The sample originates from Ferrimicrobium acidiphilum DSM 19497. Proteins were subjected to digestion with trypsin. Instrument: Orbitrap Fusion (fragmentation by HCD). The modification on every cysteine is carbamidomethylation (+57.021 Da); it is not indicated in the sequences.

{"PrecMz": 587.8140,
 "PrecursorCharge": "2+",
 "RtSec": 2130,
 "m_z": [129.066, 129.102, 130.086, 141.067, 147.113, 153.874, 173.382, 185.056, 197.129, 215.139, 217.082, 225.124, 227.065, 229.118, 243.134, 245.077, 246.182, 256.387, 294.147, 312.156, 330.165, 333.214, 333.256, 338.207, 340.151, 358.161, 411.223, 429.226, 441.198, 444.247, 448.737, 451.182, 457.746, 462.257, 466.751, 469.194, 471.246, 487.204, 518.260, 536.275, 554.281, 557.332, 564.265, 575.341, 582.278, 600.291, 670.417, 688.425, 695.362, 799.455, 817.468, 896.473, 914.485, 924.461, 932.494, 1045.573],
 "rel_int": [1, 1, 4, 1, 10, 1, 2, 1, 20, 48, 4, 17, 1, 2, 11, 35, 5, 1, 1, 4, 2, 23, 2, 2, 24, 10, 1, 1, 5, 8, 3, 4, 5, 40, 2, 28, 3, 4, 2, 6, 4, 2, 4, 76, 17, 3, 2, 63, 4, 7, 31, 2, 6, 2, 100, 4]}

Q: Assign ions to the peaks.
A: y1-H2O (129.102) | y1-NH3 (130.086) | y1 (147.113) | a2 (215.139) | internal ES (217.082) | b2-H2O (225.124) | internal DE-H2O (227.065) | internal LD (229.118) | b2 (243.134) | internal DE (245.077) | y2 (246.182) | a3 (330.165) | y3 (333.214) | b3-H2O (340.151) | b3 (358.161) | y4-H2O (444.247) | y8-H2O++ (457.746) | y4 (462.257) | y8++ (466.751) | b4-H2O (469.194) | internal LDEL (471.246) | b4 (487.204) | y5-H2O (557.332) | y5 (575.341) | b5-H2O (582.278) | b5 (600.291) | y6-H2O (670.417) | y6 (688.425) | b6-H2O (695.362) | y7-H2O (799.455) | y7 (817.468) | y8-H2O (914.485) | y8 (932.494) | y9 (1045.573)

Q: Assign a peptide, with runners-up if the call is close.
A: ELDELLESVK [99%]

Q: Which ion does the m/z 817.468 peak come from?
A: You are looking at y7 at m/z 817.468, which corresponds to the last 7 residues (ELLESVK), charge 1+.

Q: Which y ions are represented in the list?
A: y1, y2, y3, y4, y5, y6, y7, y8 and y9.

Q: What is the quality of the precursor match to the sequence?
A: Compared with the calculated m/z (587.8137), the error amounts to +0.5 ppm.

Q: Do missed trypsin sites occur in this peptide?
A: It has none.